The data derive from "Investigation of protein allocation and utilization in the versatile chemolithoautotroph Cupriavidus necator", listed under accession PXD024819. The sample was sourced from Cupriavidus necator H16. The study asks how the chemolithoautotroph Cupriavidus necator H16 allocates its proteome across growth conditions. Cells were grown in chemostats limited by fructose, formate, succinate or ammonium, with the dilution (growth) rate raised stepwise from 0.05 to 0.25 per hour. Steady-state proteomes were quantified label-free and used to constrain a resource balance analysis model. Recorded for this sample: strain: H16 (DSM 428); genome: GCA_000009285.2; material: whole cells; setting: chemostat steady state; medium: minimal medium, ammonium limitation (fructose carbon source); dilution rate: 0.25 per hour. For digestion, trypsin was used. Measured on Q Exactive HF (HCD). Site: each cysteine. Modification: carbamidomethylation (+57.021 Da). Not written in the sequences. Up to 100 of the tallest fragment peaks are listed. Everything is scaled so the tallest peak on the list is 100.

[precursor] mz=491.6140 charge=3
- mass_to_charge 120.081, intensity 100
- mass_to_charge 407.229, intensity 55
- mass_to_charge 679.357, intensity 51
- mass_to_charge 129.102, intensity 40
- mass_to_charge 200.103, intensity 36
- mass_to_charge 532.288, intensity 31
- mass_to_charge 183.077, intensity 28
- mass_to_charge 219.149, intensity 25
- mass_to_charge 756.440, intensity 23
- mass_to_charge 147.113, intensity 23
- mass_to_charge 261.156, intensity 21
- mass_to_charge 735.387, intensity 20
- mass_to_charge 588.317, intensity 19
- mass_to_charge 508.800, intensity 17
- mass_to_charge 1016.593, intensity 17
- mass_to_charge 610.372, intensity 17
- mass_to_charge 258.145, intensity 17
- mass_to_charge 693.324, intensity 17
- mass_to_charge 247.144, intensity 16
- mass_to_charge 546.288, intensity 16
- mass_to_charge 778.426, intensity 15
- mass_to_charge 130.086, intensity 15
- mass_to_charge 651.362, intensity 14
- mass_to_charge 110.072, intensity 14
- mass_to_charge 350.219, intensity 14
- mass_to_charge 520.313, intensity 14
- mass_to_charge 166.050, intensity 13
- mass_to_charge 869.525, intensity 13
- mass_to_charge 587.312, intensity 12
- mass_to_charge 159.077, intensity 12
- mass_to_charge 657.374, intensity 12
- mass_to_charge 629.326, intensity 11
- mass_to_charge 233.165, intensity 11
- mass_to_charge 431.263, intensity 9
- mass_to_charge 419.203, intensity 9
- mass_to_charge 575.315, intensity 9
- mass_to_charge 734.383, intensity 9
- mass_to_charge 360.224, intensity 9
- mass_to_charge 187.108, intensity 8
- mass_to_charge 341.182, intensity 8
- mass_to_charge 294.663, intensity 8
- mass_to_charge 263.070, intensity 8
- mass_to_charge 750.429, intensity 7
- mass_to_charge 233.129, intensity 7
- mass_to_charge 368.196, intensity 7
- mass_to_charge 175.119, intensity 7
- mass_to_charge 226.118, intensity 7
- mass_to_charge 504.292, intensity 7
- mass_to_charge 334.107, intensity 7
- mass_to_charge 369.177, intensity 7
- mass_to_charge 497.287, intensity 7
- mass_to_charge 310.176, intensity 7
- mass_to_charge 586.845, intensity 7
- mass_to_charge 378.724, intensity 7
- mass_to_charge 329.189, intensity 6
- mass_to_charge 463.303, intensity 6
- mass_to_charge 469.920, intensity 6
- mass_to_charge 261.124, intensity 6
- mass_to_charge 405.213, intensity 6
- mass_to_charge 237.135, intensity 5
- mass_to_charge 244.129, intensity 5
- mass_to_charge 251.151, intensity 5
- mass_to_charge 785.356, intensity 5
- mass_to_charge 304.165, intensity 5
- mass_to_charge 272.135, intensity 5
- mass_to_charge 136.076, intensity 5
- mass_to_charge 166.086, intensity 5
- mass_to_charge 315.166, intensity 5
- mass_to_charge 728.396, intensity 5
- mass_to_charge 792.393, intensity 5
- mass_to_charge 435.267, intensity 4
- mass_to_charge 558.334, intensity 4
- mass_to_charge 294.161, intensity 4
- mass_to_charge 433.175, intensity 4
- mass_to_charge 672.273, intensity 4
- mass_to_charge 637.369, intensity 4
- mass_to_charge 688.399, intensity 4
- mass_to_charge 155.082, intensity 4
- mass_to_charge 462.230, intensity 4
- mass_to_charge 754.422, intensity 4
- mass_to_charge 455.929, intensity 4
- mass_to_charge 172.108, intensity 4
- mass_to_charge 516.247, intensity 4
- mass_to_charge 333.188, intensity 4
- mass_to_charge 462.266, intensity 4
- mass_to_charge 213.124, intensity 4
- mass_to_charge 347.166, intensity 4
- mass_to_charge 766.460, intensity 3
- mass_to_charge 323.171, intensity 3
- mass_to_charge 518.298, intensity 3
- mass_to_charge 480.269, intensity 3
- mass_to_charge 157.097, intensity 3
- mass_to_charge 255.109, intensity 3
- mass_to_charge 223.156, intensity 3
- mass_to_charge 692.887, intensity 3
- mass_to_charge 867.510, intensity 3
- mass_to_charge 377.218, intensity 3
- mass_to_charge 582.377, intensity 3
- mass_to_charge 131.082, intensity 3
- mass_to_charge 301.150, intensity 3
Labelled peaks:
147.113  y1 +K
310.176  y2 +Y
407.229  y3 +P
520.313  y4 +I
657.374  y5 +H
329.189  y5^2
756.440  y6 +V
378.724  y6^2
869.525  y7 +I
435.267  y7^2
1016.593  y8 +F
508.800  y8^2
558.334  y9^2 +V
586.845  y10^2 +G
637.369  y11^2 +T
200.103  b2 +AQ
301.150  b3 +T
129.102  y1-H2O
130.086  y1-NH3
692.887  y12-NH3^2
183.077  b2-NH3
172.108  a2
258.145  TGV internal
304.165  GVF internal
350.219  IVH internal
405.213  TGVF internal
463.303  IVHI internal
497.287  FIVH internal
110.072  immonium H
120.081  immonium F
136.076  immonium Y
Possible peptides:
#1 AQTGVFIVHIPYK | 99%
PTMs: none | Elemental formula: C71H109N17O17 | Theoretical neutral mass: 1471.8187 Da | Matched intensity: 46% | Neutral mass: 1471.820 Da
Probably co-isolated: DRFLFVM(ox)DAVNK, 3+, precursor 490.92. Ions: y2 261.156, b2 272.135, y3 360.224, b3 419.203, y4 431.263, b4 532.288, y5 546.288, b5 679.357, y6 693.324, b6 778.426, y7 792.393